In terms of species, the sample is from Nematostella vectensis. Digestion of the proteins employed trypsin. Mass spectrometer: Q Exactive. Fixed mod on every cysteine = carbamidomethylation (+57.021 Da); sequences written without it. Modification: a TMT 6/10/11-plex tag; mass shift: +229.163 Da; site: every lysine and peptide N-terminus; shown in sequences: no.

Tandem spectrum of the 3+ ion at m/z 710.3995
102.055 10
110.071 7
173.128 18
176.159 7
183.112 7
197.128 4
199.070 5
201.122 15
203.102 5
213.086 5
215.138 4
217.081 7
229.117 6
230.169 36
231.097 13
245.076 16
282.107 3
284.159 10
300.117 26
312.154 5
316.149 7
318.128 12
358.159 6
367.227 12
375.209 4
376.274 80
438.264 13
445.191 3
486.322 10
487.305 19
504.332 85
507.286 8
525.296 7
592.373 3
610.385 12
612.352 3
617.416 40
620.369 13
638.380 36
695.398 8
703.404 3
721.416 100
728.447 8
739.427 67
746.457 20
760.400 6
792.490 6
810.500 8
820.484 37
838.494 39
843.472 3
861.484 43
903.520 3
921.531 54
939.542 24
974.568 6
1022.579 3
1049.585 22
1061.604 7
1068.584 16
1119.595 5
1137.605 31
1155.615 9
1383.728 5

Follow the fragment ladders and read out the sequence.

A neutral mass of 2128.177 Da follows from the precursor at m/z 710.3995 with charge 3+.

y ions, from the C-terminus, starting at water plus a proton (19.018):
y1 376.274: +357.256 = K(+229.16)
y2 504.332: +128.058 = Q
y3 617.416: +113.084 = L/I
y4 746.457: +129.041 = E
y5 861.484: +115.027 = D
y6 974.568: +113.084 = L/I
y7 1061.604: +87.036 = S
From the last y ion to the intact peptide (MH+): 1067.58 = a stretch of undetermined residues

b ladder, read from the N-terminal end, beginning with a proton (1.007):
b1 367.227: +366.220 = H with the terminal +229.16
b2 438.264: +71.037 = A
b3 525.296: +87.032 = S
b4 638.380: +113.084 = L/I
b5 739.427: +101.047 = T
b6 838.494: +99.067 = V
b7 939.542: +101.048 = T
b8 1068.584: +129.042 = E
b9 1155.615: +87.031 = S
b11 1383.728: +228.113 = a gap, perhaps D + L/I, or E + V, or M + P

The matching peptide is HASITVTESIDELQK; 2128.178 Da is its calculated mass. Caveat: nothing in these steps tells L from I.

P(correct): 0.99
Assignments:
721.416 → b5-H2O
504.332 → y2
376.274 → y1
739.427 → b5
921.531 → b7-H2O
861.484 → y5
617.416 → y3
838.494 → b6
820.484 → b6-H2O
230.169 → cleaved tag
638.380 → b4
1137.605 → b9-H2O
300.117 → internal TES-H2O
939.542 → b7
746.457 → y4
487.305 → y2-NH3
173.128 → internal SI-CO
1068.584 → b8
245.076 → internal DE
201.122 → internal SI
620.369 → b4-H2O
438.264 → b2
231.097 → internal TE
367.227 → b1
318.128 → internal TES
610.385 → a4
486.322 → y2-H2O
102.055 → Imm-E
1155.615 → b9
810.500 → a6
728.447 → y4-H2O
507.286 → b3-H2O
1061.604 → y7
110.071 → Imm-H
217.081 → internal ES
525.296 → b3
183.112 → internal SI-H2O
316.149 → internal SID
974.568 → y6
229.117 → internal ID
358.159 → internal IDE
199.070 → internal ES-H2O
1383.728 → b11
203.102 → internal TE-CO
213.086 → internal TE-H2O
197.128 → internal IT-H2O
215.138 → internal IT
445.191 → internal ESID
843.472 → y5-H2O